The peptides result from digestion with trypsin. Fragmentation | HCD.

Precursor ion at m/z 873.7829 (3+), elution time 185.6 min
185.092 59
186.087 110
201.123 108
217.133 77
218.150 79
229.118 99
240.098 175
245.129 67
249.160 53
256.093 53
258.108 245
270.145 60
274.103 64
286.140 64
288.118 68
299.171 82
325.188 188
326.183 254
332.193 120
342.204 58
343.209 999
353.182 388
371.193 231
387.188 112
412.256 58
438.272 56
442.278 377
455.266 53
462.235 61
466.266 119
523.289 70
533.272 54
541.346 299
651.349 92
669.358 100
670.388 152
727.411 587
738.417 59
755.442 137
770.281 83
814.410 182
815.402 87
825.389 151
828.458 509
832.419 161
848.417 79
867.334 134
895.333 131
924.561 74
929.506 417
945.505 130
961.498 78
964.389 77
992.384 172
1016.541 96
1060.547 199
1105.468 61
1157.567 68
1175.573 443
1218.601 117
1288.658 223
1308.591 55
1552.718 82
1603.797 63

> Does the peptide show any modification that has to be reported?
The answer is no.

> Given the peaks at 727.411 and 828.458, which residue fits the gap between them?
Observed 101.047, residue mass 101.048, matched to threonine (T).

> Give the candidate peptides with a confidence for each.
EQLLGQYLASDIIDMTTGEVVPAR, probability 0.99

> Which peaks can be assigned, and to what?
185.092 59 unassigned
186.087 110 internal GQ
201.123 108 internal DI-CO
217.133 77 unassigned
218.150 79 unassigned
229.118 99 internal DI
240.098 175 b2-H2O+
245.129 67 unassigned
249.160 53 unassigned
256.093 53 internal ASD-H2O
258.108 245 b2+
270.145 60 unassigned
274.103 64 internal ASD
286.140 64 internal GEV
288.118 68 internal TGE
299.171 82 internal LGQ
325.188 188 unassigned
326.183 254 y3-NH3+
332.193 120 unassigned
342.204 58 internal DII
343.209 999 y3+
353.182 388 b3-H2O+
371.193 231 b3+
387.188 112 internal LASD
412.256 58 internal QLLG
438.272 56 unassigned
442.278 377 y4+
455.266 53 unassigned
462.235 61 internal LGQY
466.266 119 b4-H2O+
523.289 70 b5-H2O+
533.272 54 unassigned
541.346 299 y5+
651.349 92 b6-H2O+
669.358 100 b6+
670.388 152 y6+
727.411 587 y7+
738.417 59 unassigned
755.442 137 unassigned
770.281 83 unassigned
814.410 182 b7-H2O+
815.402 87 unassigned
825.389 151 unassigned
828.458 509 y8+
832.419 161 b7+
848.417 79 unassigned
867.334 134 unassigned
895.333 131 unassigned
924.561 74 unassigned
929.506 417 y9+
945.505 130 b8+
961.498 78 unassigned
964.389 77 unassigned
992.384 172 unassigned
1016.541 96 b9+
1060.547 199 y10+
1105.468 61 unassigned
1157.567 68 y11-H2O+
1175.573 443 y11+
1218.601 117 b11+
1288.658 223 y12+
1308.591 55 unassigned
1552.718 82 unassigned
1603.797 63 y15+

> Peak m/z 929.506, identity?
mz=929.506; ion=y9+; description=the last 9 residues (TTGEVVPAR), charge 1+

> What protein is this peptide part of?
DNA-directed RNA polymerase subunit beta (rpoB, Q8KG15), residues 240 to 263.

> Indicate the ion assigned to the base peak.
m/z 343.209 is labelled y3+, which refers to the last 3 residues (PAR), charge 1+.